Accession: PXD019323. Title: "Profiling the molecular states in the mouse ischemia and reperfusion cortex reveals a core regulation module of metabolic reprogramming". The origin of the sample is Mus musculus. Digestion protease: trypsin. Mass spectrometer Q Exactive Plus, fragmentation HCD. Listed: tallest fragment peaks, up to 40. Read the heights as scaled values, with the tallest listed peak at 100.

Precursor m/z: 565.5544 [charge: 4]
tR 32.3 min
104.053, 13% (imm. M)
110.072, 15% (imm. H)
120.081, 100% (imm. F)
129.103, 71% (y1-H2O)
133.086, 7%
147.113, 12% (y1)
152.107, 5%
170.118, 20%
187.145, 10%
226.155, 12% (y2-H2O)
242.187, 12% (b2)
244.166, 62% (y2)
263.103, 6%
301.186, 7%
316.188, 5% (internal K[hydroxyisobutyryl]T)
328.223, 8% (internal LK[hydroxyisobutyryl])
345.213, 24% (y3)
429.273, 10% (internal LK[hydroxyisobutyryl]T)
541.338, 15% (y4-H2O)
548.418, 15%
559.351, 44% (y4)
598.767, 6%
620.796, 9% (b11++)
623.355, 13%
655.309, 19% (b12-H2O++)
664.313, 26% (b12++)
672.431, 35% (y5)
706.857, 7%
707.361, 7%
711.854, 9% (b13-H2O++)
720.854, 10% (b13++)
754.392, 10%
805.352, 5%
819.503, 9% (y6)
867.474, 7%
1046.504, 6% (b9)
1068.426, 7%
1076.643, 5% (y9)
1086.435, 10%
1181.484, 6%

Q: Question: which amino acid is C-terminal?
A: Lysine, symbol K.

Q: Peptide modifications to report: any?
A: Yes, this peptide carries hydroxyisobutyrylation on K16.

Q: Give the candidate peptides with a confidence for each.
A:
  LKGEMMDLQHGSLFLK[hydroxyisobutyryl]TPK (90%)